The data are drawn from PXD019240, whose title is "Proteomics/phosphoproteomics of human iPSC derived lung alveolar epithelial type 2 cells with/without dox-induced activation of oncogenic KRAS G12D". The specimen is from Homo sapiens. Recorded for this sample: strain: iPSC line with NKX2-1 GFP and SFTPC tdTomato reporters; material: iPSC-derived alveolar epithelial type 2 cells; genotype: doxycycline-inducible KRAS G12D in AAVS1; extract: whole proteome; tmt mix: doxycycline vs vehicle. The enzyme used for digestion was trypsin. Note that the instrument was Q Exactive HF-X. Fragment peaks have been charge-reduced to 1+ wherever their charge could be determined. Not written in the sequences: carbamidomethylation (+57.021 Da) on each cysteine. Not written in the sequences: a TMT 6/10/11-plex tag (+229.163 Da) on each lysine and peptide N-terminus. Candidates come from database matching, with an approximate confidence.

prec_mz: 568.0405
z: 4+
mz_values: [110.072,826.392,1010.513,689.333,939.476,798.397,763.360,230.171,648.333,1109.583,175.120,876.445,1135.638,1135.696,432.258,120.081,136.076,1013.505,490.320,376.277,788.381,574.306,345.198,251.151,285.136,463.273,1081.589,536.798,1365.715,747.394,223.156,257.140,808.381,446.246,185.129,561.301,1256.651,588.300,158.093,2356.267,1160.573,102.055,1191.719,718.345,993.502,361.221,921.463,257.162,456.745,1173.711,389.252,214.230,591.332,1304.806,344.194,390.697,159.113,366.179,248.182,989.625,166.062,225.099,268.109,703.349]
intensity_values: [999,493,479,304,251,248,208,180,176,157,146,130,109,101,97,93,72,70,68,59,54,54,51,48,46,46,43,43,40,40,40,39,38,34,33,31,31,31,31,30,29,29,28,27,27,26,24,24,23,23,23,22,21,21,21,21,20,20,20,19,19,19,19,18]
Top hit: DTQDHLAVFHLDSEASVR, 0.99
Mods: only the fixed ones | Molecular formula: C95[13C]4H154N27[15N]O33 | Calculated mass: 2268.1338 Da | Explained intensity: 82% | Bond coverage: 16 of 17 | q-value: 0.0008 | Source protein: Laminin subunit alpha-5 (LAMA5, O15230) | Location: 1157-1174 | Protein's organism: Homo sapiens | Observed mass: 2268.133 Da | Order not shown by the fragments: S16-V17
Identified fragments:
110.072: imm H
826.392: b5
1010.513: b7
689.333: b4
939.476: b6
798.397: a5
763.360: y7
230.171: tag ion
648.333: y6
1109.583: b8
175.120: y1
876.445: y8
432.258: y4
120.081: imm F
1013.505: y9
574.306: b3
345.198: b1
251.151: internal-HL
285.136: internal-FH
1081.589: a8
223.156: internal-HL-CO
257.140: internal-FH-CO
808.381: b5-H2O
446.246: b2
185.129: internal-LA
561.301: y5
1256.651: b9
158.093: y1-NH3
1160.573: y10
102.055: imm E
361.221: y3
921.463: b6-H2O
257.162: y2-NH3
344.194: y3-NH3
366.179: internal-DHL